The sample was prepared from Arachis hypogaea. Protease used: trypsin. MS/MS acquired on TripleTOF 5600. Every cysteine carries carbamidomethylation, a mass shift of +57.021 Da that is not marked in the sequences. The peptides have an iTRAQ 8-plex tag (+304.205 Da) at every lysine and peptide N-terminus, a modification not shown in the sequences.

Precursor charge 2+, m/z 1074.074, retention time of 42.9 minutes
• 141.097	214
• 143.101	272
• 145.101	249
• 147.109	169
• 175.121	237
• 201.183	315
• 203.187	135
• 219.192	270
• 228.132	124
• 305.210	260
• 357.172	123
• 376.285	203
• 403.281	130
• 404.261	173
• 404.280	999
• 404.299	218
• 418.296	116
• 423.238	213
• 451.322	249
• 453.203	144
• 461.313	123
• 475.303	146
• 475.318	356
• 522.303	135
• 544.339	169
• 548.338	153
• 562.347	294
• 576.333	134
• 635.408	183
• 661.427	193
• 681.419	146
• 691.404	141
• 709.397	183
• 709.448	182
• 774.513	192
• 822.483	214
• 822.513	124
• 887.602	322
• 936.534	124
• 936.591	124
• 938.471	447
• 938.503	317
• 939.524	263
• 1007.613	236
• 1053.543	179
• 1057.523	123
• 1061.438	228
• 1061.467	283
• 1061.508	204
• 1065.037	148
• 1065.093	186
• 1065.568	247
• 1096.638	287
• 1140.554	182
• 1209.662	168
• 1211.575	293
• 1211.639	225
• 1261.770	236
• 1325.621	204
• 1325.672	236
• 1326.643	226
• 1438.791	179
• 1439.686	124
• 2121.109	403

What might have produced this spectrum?
VASFINASDSSEIVFTR
Estimated confidence: 99%

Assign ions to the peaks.
175.121 -> y1 +R, 423.238 -> y3 +FT, 522.303 -> y4 +V, 938.503 -> y8, 1140.554 -> y10 +SD, 1211.575 -> y11 +A, 1325.621 -> y12 +N, 404.280 -> b1 +V, 475.318 -> b2 +A, 562.347 -> b3 +S, 822.513 -> b5 +FI, 936.534 -> b6 +N, 1209.662 -> b9 +ASD, 544.339 -> b3-H2O, 691.404 -> b4-H2O, 376.285 -> a1, 1065.568 -> precursor-NH3^2, 305.210 -> whole tag

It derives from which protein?
cysteine desulfurase (Ahy_A02g009109, A0A445EFU9), residues 196 to 212; the same sequence is also encoded elsewhere (other genes: 2).